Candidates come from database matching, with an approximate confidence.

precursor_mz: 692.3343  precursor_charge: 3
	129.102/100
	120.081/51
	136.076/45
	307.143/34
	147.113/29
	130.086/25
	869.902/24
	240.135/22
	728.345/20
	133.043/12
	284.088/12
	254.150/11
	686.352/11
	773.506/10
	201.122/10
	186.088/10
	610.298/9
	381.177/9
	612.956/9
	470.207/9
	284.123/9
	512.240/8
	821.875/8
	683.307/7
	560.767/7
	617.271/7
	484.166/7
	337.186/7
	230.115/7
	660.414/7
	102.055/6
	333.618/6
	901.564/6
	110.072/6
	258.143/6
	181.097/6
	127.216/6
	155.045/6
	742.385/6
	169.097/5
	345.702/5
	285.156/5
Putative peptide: (pyro)-QKPPADLRPDEEVFYC(cam)K
Posterior probability: 0.90
Modified residues: cyclisation to pyroglutamate on the N-terminus and carbamidomethylation on C16
Calculated monoisotopic mass: 2073.9830 Da
Precursor error: -0.9 ppm
Bonds covered: 7 of 16
Order taken from the database: Q1-K2, P4-D6, L7-V13
Fragment annotation: 147.113 [y1], 307.143 [y2], 470.207 [y3], 617.271 [y4], 728.345 [y11^2], 869.902 [y14^2], 240.135 [b2], 337.186 [b3], 169.097 [b3^2], 129.102 [y1-H2O], 130.086 [y1-NH3], 284.123 [int. PAD], 381.177 [int. PPAD], 102.055 [imm(E)], 120.081 [imm(F)], 133.043 [imm(C(cam))], 136.076 [imm(Y)]

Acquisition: The specimen is from Homo sapiens. enzyme=trypsin. Ions fragmented via HCD.